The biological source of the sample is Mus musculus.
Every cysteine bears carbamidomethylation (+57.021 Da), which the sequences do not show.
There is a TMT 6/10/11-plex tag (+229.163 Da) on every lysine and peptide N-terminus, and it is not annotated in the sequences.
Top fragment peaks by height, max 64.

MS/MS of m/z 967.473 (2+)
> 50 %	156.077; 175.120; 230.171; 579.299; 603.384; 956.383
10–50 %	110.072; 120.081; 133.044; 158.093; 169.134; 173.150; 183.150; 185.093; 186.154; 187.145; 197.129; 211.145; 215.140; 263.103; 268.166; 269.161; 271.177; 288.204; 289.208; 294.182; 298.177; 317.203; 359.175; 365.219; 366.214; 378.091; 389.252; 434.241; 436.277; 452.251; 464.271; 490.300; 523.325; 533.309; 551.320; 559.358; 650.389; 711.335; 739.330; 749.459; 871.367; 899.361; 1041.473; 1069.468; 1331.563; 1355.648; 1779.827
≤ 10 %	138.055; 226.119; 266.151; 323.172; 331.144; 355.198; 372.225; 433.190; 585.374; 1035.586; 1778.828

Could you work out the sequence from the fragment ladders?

The precursor sits at m/z 967.473 with charge 2+, so the neutral mass is 1932.931 Da.

In the y series, reading runs from the C-terminus and begins at water plus a proton (19.018):
y1 175.120: +156.102 = R
y2 288.204: +113.084 = L/I
y3 389.252: +101.048 = T
y4 490.300: +101.048 = T
y5 603.384: +113.084 = L/I
y(n) 1035.586: +432.202 = a gap that this step does not resolve
y(n) 1355.648: +320.062 = perhaps C(+57.02) + C(+57.02)
End of the y ladder to MH+: 578.29 = possibly W + Y, after taking off the terminal +229.16

b ladder as read from the N-terminus, with a proton (1.007) as the base:
b1 317.203: +316.196 = S with the terminal +229.16
b2 464.271: +147.068 = F
b3 579.299: +115.028 = D
b4 739.330: +160.031 = C(+57.02)
b5 899.361: +160.031 = C(+57.02)
b6 956.383: +57.022 = G
b7 1069.468: +113.085 = L/I
b9 1331.563: +262.095 = possibly D + F, or M + M

That gives SFDCCGL[262.095]LTTLR; these steps do not settle the rest. L is written for L/I.

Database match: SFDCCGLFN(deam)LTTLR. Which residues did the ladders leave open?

- FN(deam): calculated 262.095, observed 262.095
Its calculated mass is 1932.928 Da, and the precursor gives 1932.931.

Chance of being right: 99%
Assignments: 175.120 y1; 288.204 y2; 389.252 y3; 490.300 y4; 603.384 y5; 1035.586 y9; 1355.648 y11; 317.203 b1; 464.271 b2; 579.299 b3; 739.330 b4; 899.361 b5; 956.383 b6; 1069.468 b7; 1331.563 b9; 158.093 y1-NH3; 271.177 y2-NH3; 372.225 y3-NH3; 585.374 y5-H2O; 289.208 a1; 436.277 a2; 711.335 a4; 871.367 a5; 1041.473 a7; 187.145 internal LT-CO; 197.129 internal LT-H2O; 215.140 internal LT; 263.103 internal FD; 331.144 internal CGL; 378.091 internal CCG; 120.081 F immonium; 133.044 C(cam) immonium; 230.171 cleaved tag